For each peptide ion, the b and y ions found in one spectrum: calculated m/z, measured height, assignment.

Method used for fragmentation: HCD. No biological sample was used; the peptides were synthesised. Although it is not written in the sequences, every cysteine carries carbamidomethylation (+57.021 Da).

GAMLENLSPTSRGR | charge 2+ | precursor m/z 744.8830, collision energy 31
Mz = 175.119, ab = 26, ion = y1
Mz = 232.140, ab = 15, ion = y2
Mz = 260.106, ab = 66, ion = b3
Mz = 373.190, ab = 16, ion = b4
Mz = 437.249, ab = 8, ion = y8^2+
Mz = 494.270, ab = 100, ion = y9^2+
Mz = 502.233, ab = 11, ion = b5
Mz = 558.791, ab = 12, ion = y10^2+
Mz = 615.333, ab = 32, ion = y11^2+
Mz = 616.276, ab = 8, ion = b6
Mz = 673.374, ab = 32, ion = y6
Mz = 680.854, ab = 19, ion = y12^2+
Mz = 716.372, ab = 8, ion = y13^2+
Mz = 729.360, ab = 14, ion = b7
Mz = 760.406, ab = 36, ion = y7
Mz = 816.392, ab = 8, ion = b8
Mz = 873.490, ab = 12, ion = y8
Mz = 987.533, ab = 17, ion = y9
Mz = 1116.576, ab = 10, ion = y10
Mz = 1314.647, ab = 8, ion = b13

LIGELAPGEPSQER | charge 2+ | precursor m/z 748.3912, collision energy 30
Mz = 175.119, ab = 8, ion = y1
Mz = 227.175, ab = 11, ion = b2
Mz = 284.197, ab = 4, ion = b3
Mz = 304.162, ab = 1, ion = y2
Mz = 413.239, ab = 15, ion = b4
Mz = 450.215, ab = 7, ion = y8^2+
Mz = 485.733, ab = 3, ion = y9^2+
Mz = 526.324, ab = 3, ion = b5
Mz = 597.361, ab = 8, ion = b6
Mz = 616.305, ab = 17, ion = y5
Mz = 802.369, ab = 4, ion = y7
Mz = 899.422, ab = 100, ion = y8
Mz = 970.459, ab = 28, ion = y9
Mz = 1083.543, ab = 11, ion = y10
Mz = 1269.607, ab = 12, ion = y12

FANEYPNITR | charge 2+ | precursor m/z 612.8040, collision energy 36
Mz = 175.119, ab = 10, ion = y1
Mz = 219.113, ab = 18, ion = b2
Mz = 276.167, ab = 7, ion = y2
Mz = 300.677, ab = 5, ion = y5^2+
Mz = 333.156, ab = 10, ion = b3
Mz = 382.208, ab = 1, ion = y6^2+
Mz = 389.251, ab = 3, ion = y3
Mz = 462.198, ab = 4, ion = b4
Mz = 503.294, ab = 5, ion = y4
Mz = 600.346, ab = 100, ion = y5
Mz = 625.262, ab = 1, ion = b5
Mz = 763.410, ab = 40, ion = y6
Mz = 892.452, ab = 15, ion = y7
Mz = 1006.495, ab = 23, ion = y8
Mz = 1077.532, ab = 8, ion = y9

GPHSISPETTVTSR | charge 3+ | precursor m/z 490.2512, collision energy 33
Mz = 155.081, ab = 5, ion = b2
Mz = 175.119, ab = 14, ion = y1
Mz = 231.637, ab = 3, ion = y4^2+
Mz = 262.151, ab = 12, ion = y2
Mz = 282.161, ab = 2, ion = y5^2+
Mz = 292.140, ab = 13, ion = b3
Mz = 332.685, ab = 2, ion = y6^2+
Mz = 338.674, ab = 37, ion = b7^2+
Mz = 363.199, ab = 100, ion = y3
Mz = 379.172, ab = 12, ion = b4
Mz = 403.196, ab = 14, ion = b8^2+
Mz = 445.733, ab = 10, ion = y8^2+
Mz = 453.719, ab = 7, ion = b9^2+
Mz = 462.267, ab = 85, ion = y4
Mz = 492.257, ab = 12, ion = b5
Mz = 504.243, ab = 4, ion = b10^2+
Mz = 563.315, ab = 72, ion = y5
Mz = 579.289, ab = 48, ion = b6
Mz = 589.307, ab = 1, ion = y11^2+
Mz = 664.362, ab = 75, ion = y6
Mz = 676.341, ab = 2, ion = b7
Mz = 793.405, ab = 12, ion = y7
Mz = 805.384, ab = 17, ion = b8
Mz = 890.458, ab = 3, ion = y8
Mz = 906.432, ab = 4, ion = b9
Mz = 1007.479, ab = 3, ion = b10

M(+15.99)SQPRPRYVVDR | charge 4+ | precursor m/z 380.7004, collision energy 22
Mz = 175.119, ab = 10, ion = y1
Mz = 195.111, ab = 2, ion = y3^2+
Mz = 290.146, ab = 24, ion = y2
Mz = 354.205, ab = 3, ion = y8^3+
Mz = 386.556, ab = 79, ion = y9^3+
Mz = 389.214, ab = 9, ion = y3
Mz = 429.242, ab = 21, ion = y10^3+
Mz = 452.754, ab = 32, ion = y7^2+
Mz = 458.253, ab = 100, ion = y11^3+
Mz = 516.756, ab = 1, ion = b8^2+

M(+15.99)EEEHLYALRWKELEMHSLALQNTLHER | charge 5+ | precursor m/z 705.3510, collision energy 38
Mz = 175.119, ab = 49, ion = y1
Mz = 221.114, ab = 22, ion = y3^2+
Mz = 277.085, ab = 18, ion = b2
Mz = 277.656, ab = 4, ion = y4^2+
Mz = 304.162, ab = 28, ion = y2
Mz = 328.180, ab = 9, ion = y5^2+
Mz = 406.128, ab = 15, ion = b3
Mz = 441.220, ab = 100, ion = y3
Mz = 449.230, ab = 6, ion = y7^2+
Mz = 535.170, ab = 8, ion = b4
Mz = 541.291, ab = 3, ion = y9^2+
Mz = 554.305, ab = 55, ion = y4
Mz = 641.349, ab = 6, ion = y11^2+
Mz = 655.352, ab = 34, ion = y5
Mz = 672.229, ab = 5, ion = b5
Mz = 702.333, ab = 4, ion = b16^3+
Mz = 709.879, ab = 4, ion = y12^2+
Mz = 769.395, ab = 47, ion = y6
Mz = 777.030, ab = 6, ion = b18^3+
Mz = 838.403, ab = 8, ion = b20^3+
Mz = 897.454, ab = 22, ion = y7
Mz = 1010.538, ab = 12, ion = y8
Mz = 1081.575, ab = 11, ion = y9
Mz = 1194.659, ab = 6, ion = y10

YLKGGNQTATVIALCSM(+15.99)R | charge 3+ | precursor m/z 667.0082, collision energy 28
Mz = 175.119, ab = 5, ion = y1
Mz = 277.155, ab = 13, ion = b2
Mz = 285.112, ab = 3, ion = y4^2+
Mz = 322.154, ab = 4, ion = y2
Mz = 341.654, ab = 10, ion = y5^2+
Mz = 377.173, ab = 4, ion = y6^2+
Mz = 381.201, ab = 6, ion = b7^2+
Mz = 405.250, ab = 4, ion = b3
Mz = 409.186, ab = 15, ion = y3
Mz = 431.725, ab = 11, ion = b8^2+
Mz = 433.715, ab = 12, ion = y7^2+
Mz = 467.243, ab = 7, ion = b9^2+
Mz = 517.767, ab = 17, ion = b10^2+
Mz = 567.301, ab = 9, ion = b11^2+
Mz = 569.217, ab = 63, ion = y4
Mz = 623.843, ab = 7, ion = b12^2+
Mz = 633.336, ab = 4, ion = b6
Mz = 659.362, ab = 6, ion = b13^2+
Mz = 682.301, ab = 73, ion = y5
Mz = 753.338, ab = 100, ion = y6
Mz = 761.394, ab = 10, ion = b7
Mz = 839.435, ab = 5, ion = b16^2+
Mz = 862.442, ab = 9, ion = b8
Mz = 866.422, ab = 88, ion = y7
Mz = 933.479, ab = 12, ion = b9
Mz = 965.491, ab = 19, ion = y8
Mz = 1034.526, ab = 18, ion = b10
Mz = 1066.538, ab = 20, ion = y9
Mz = 1133.595, ab = 26, ion = b11
Mz = 1137.575, ab = 7, ion = y10
Mz = 1246.679, ab = 4, ion = b12
Mz = 1317.716, ab = 3, ion = b13